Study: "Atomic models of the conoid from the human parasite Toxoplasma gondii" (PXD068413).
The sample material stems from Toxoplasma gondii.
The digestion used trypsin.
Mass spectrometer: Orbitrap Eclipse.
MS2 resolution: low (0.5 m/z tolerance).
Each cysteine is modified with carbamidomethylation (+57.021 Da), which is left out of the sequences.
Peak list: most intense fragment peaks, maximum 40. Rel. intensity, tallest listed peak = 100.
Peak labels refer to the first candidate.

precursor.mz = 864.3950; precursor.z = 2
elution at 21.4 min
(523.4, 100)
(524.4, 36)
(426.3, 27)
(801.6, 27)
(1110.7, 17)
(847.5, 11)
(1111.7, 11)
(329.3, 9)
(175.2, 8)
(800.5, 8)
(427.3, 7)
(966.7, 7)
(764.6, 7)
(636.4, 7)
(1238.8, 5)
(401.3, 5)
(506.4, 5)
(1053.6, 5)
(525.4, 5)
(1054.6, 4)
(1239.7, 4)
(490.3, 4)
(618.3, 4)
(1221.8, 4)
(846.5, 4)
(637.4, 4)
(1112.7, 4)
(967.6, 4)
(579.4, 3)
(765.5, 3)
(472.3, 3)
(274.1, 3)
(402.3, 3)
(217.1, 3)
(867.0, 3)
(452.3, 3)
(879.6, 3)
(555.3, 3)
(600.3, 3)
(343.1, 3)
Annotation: 175.2 y1 +R, 329.3 y3 +PG, 426.3 y4 +P, 523.4 y5 +P, 636.4 y6 +L, 764.6 y7 +Q, 879.6 y8 +D, 966.7 y9 +S, 1053.6 y10 +S, 1110.7 y11 +G, 1238.8 y12 +Q, 217.1 b2 +TD, 490.3 b5 +SGE, 618.3 b6 +Q, 506.4 y5-NH3, 1221.8 y12-NH3, 343.1 b4-H2O, 472.3 b5-H2O, 600.3 b6-H2O, 427.3 y4 M+1, 524.4 y5 M+1, 637.4 y6 M+1, 765.5 y7 M+1, 967.6 y9 M+1, 1111.7 y11 M+1, 1239.7 y12 M+1
Candidates, best first: {"TDSGEQGSSDQLPPPGR": "very strong"}
Modified residues: none
Formula: C69H110N22O30
Calculated monoisotopic mass: 1726.7758 Da
Error: -0.2 ppm
Backbone bonds with an ion: 12 of 16
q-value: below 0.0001
Species: Toxoplasma gondii
Observed mass: 1726.775 Da
Order not fixed by the main ion series: T1-D2, S3-E5, P15-G16